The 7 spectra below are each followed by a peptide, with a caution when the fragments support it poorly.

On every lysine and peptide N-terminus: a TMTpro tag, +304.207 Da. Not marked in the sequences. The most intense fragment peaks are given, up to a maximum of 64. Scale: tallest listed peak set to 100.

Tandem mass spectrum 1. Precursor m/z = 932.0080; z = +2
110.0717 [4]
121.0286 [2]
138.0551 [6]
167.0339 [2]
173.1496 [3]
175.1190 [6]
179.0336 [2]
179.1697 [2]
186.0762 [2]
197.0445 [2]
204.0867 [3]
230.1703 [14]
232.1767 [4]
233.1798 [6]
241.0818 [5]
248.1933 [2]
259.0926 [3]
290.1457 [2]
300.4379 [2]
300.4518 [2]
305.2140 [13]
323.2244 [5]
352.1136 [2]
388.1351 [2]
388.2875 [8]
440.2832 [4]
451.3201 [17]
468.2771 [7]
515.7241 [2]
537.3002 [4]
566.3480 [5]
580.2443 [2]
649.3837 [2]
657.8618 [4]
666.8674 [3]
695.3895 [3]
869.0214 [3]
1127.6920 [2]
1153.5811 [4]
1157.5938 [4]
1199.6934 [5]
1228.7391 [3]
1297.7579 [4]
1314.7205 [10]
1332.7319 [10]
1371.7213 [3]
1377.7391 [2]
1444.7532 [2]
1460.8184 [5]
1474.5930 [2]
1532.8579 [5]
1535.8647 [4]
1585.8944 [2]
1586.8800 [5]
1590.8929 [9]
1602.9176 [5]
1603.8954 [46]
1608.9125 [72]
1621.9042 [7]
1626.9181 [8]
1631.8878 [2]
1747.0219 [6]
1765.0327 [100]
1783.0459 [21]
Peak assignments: 451.3201 [y1], 566.3480 [y2], 695.3895 [y3], 1127.6920 [y4], 1228.7391 [y5], 468.2771 [b1], 1297.7579 [y6-H3PO4], 1377.7391 [y6-H2O], 649.3837 [y6-H3PO4(2+)], 537.3002 [b2-H3PO4], 1199.6934 [b5-H3PO4], 1314.7205 [b6-H3PO4], 657.8618 [b6-H3PO4(2+)], 440.2832 [a1], 305.2140 [intact tag]
What it could be:
* YS[Phospho]TKEDK, 90%
Molecular formula: C61[13C]21H135N12[15N]6O27P; Calculated monoisotopic mass: 1862.0008 Da; Mass error: +0.3 ppm; Bonds covered: 6 of 6; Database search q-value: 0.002

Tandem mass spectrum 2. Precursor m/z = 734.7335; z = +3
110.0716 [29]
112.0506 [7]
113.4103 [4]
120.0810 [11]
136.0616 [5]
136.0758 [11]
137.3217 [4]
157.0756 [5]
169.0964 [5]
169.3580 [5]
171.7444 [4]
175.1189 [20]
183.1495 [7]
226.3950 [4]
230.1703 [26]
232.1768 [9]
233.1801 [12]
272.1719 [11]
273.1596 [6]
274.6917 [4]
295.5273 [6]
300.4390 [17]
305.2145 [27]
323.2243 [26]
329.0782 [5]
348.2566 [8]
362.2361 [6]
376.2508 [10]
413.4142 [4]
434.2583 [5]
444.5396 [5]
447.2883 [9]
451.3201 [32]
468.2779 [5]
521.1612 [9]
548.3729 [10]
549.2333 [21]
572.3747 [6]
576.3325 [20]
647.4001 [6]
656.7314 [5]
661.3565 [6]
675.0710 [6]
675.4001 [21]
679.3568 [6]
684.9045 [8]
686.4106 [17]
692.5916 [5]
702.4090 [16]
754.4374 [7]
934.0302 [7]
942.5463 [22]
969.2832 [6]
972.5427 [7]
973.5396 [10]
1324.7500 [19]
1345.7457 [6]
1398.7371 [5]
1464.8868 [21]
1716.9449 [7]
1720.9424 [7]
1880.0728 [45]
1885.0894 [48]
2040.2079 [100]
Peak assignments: 451.3201 [y1], 376.2508 [b1], 447.2883 [b2], 576.3325 [b3], 675.4001 [b4], 1324.7500 [b10], 754.4374 [b5-H2O], 348.2566 [a1], 647.4001 [a4], 305.2145 [intact tag]
What it could be:
* AAEVPAPIRDLS[Phospho]M[Oxidation]K, 90%
Molecular formula: C81[13C]14H163N20[15N]4O30PS; Calculated monoisotopic mass: 2201.1776 Da; Mass error: +0.5 ppm; Bonds covered: 6 of 13; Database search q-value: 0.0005

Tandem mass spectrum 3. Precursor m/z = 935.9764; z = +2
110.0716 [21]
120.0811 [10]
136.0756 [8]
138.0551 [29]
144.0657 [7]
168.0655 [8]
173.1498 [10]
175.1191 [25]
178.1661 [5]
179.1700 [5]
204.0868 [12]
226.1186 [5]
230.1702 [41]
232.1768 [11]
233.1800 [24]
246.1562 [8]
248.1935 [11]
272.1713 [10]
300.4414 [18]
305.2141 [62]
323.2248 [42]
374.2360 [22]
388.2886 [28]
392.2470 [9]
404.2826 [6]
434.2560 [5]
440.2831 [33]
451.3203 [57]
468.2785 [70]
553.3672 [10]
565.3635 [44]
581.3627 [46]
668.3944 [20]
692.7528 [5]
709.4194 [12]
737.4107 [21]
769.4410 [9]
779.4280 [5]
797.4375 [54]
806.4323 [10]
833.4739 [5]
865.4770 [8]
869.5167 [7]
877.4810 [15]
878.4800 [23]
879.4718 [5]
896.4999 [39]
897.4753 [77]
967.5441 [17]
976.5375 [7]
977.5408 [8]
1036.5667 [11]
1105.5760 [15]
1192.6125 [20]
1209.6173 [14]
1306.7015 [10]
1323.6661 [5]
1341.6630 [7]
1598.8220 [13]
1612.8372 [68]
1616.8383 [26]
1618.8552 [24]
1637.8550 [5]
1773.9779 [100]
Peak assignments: 451.3203 [y1], 565.3635 [y2], 737.4107 [y4], 468.2785 [b1], 581.3627 [b2], 668.3944 [b3], 797.4375 [b4], 896.4999 [b5], 967.5441 [b6], 806.4323 [y5-H3PO4], 976.5375 [y7-H3PO4], 1105.5760 [y8-H3PO4], 1192.6125 [y9-H3PO4], 779.4280 [b4-H2O], 1036.5667 [b7-H3PO4], 440.2831 [a1], 553.3672 [a2], 769.4410 [a4], 136.0756 [immonium Y], 305.2141 [intact tag], 977.5408 [y7-H3PO4 isotope]
What it could be:
* YLSEVAS[Phospho]GDNK, 99%
Molecular formula: C66[13C]14H130N15[15N]4O29P; Calculated monoisotopic mass: 1869.9371 Da; Mass error: +0.6 ppm; Bonds covered: 9 of 10; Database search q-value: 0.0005

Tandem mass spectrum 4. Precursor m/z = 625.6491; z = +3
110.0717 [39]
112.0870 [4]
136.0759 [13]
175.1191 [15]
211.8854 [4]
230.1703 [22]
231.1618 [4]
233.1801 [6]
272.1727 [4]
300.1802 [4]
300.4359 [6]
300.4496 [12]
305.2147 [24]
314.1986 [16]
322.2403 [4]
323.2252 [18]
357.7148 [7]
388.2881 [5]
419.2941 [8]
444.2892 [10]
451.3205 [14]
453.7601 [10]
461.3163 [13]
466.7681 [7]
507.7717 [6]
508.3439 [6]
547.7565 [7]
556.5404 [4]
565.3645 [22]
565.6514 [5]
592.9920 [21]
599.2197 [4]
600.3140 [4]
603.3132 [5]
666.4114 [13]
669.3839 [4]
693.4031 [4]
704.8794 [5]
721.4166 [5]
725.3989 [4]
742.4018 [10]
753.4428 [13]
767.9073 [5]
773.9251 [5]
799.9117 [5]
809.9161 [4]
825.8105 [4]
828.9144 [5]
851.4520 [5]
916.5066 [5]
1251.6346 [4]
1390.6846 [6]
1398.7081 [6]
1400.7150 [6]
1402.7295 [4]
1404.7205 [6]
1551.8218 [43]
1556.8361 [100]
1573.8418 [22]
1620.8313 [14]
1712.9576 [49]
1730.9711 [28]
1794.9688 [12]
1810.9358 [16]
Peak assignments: 451.3205 [y1], 508.3439 [y2], 565.3645 [y3], 666.4114 [y4], 753.4428 [y5], 916.5066 [y6], 461.3163 [b1], 231.1618 [b1(2+)], 314.1986 [b3-H3PO4(2+)], 357.7148 [b4-H3PO4(2+)], 592.9920 [precursor-H3PO4(3+)], 112.0870 [immonium R-NH3], 136.0759 [immonium Y], 305.2147 [intact tag]
What it could be:
* RPS[Phospho]SM[Oxidation]YSTGGK, 95%
Molecular formula: C64[13C]14H130N17[15N]4O27PS; Calculated monoisotopic mass: 1873.9254 Da; Mass error: +0.0 ppm; Bonds covered: 7 of 10; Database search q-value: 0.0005

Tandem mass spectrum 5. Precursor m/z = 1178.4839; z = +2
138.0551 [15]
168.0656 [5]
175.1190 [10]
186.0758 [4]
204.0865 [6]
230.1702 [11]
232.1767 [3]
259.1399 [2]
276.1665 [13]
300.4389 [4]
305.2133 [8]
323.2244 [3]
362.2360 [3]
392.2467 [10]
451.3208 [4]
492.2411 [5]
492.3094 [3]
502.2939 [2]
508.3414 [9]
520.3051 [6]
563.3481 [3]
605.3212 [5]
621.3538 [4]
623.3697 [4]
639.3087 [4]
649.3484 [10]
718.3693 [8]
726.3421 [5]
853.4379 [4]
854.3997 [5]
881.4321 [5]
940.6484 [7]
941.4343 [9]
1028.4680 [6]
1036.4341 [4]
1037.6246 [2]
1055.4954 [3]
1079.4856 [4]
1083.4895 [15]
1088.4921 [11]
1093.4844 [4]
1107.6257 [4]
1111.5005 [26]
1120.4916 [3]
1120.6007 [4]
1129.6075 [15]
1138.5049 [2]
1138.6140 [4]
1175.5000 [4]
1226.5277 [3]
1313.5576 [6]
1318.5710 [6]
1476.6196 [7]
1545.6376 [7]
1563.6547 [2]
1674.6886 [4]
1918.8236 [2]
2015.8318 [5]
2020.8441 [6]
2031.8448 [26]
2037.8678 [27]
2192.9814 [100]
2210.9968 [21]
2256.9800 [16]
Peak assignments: 175.1190 [y1], 276.1665 [y2], 492.2411 [y4], 639.3087 [y5], 726.3421 [y6], 854.3997 [y7], 941.4343 [y8], 1028.4680 [y9], 1175.5000 [y10], 392.2467 [b1], 520.3051 [b2], 649.3484 [b3], 259.1399 [y2-NH3], 1111.5005 [y10-CH4SO], 1226.5277 [y11-CH4SO], 1313.5576 [y12-CH4SO], 1476.6196 [y13-CH4SO], 502.2939 [b2-H2O], 718.3693 [b4-H3PO4], 881.4321 [b5-H3PO4], 1083.4895 [b7-H3PO4], 492.3094 [a2], 621.3538 [a3], 305.2133 [intact tag]
What it could be:
* SQES[Phospho]YSDM[Oxidation]SSQSFSETR, 80%
* SQESYS[Phospho]DM[Oxidation]SSQSFSETR, 20%
Localization is not certain.

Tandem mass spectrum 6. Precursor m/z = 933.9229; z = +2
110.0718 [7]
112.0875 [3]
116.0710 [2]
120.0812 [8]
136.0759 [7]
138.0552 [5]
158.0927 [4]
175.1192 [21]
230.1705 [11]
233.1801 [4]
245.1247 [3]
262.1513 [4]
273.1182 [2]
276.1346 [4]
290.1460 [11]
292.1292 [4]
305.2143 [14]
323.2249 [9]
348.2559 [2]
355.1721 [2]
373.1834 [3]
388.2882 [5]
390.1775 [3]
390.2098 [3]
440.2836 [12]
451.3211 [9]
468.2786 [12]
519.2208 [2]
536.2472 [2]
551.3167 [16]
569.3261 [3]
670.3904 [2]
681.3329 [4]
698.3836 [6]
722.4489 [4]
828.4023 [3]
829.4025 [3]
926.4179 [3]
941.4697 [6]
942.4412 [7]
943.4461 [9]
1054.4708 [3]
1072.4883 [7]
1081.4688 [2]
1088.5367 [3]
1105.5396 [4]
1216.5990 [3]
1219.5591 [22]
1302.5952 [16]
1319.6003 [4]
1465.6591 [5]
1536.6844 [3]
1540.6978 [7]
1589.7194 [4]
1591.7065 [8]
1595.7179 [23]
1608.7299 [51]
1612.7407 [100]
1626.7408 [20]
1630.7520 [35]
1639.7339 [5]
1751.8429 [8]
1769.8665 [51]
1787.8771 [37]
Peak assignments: 175.1192 [y1], 262.1513 [y2], 390.2098 [y3], 681.3329 [y5], 828.4023 [y6], 942.4412 [y7], 536.2472 [y8(2+)], 468.2786 [b1], 158.0927 [y1-NH3], 245.1247 [y2-NH3], 373.1834 [y3-NH3], 551.3167 [b2-H3PO4], 698.3836 [b3-H3PO4], 941.4697 [b5-H3PO4], 1088.5367 [b6-H3PO4], 1216.5990 [b7-H3PO4], 440.2836 [a1], 112.0875 [immonium R-NH3], 120.0812 [immonium F], 136.0759 [immonium Y], 305.2143 [intact tag]
What it could be:
* YT[Phospho]FENFQYQSR, 99%
Molecular formula: C76[13C]7H117N18[15N]2O27P; Calculated monoisotopic mass: 1865.8310 Da; Mass error: +0.1 ppm; Bonds covered: 8 of 10; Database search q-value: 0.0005

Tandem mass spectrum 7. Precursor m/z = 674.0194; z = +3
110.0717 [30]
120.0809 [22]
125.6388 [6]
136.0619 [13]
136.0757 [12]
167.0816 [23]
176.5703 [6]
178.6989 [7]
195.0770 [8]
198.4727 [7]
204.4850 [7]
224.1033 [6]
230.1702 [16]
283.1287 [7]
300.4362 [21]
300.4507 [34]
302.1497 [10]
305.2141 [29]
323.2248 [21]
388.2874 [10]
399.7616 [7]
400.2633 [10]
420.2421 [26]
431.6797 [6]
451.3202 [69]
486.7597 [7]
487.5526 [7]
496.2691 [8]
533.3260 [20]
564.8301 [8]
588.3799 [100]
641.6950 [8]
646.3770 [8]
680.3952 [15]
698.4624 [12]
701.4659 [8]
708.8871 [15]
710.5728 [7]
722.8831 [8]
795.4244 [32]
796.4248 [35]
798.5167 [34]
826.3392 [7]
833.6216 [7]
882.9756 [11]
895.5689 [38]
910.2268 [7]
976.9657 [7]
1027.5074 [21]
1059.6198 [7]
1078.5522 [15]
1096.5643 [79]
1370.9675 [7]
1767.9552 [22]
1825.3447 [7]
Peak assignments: 451.3202 [y1], 588.3799 [y2], 701.4659 [y3], 798.5167 [y4], 399.7616 [y4(2+)], 895.5689 [y5], 420.2421 [b1], 533.3260 [b2], 680.3952 [b3], 795.4244 [b4], 1027.5074 [b6-H3PO4], 110.0717 [immonium H], 120.0809 [immonium F], 136.0757 [immonium Y], 305.2141 [intact tag]
What it could be:
* DLFDYS[Phospho]PPLHK, 98%
Molecular formula: C79[13C]14H141N16[15N]4O27P; Calculated monoisotopic mass: 2019.0364 Da; Mass error: -0.0 ppm; Bonds covered: 9 of 10

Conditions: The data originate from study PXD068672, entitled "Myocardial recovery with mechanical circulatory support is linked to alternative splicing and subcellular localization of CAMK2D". Species sampled: Homo sapiens. The study looks for molecular signatures of myocardial recovery after left ventricular assist device (LVAD) support in heart failure. Paired pre- and post-LVAD left ventricular samples from responders and non-responders, plus non-failing control hearts, were profiled by TMTpro quantitative proteomics and phosphoproteomics. The peptides come from proteins digested with trypsin. Recorded on Q Exactive HF-X. Charge deconvolution was applied to those fragments whose charge was readable.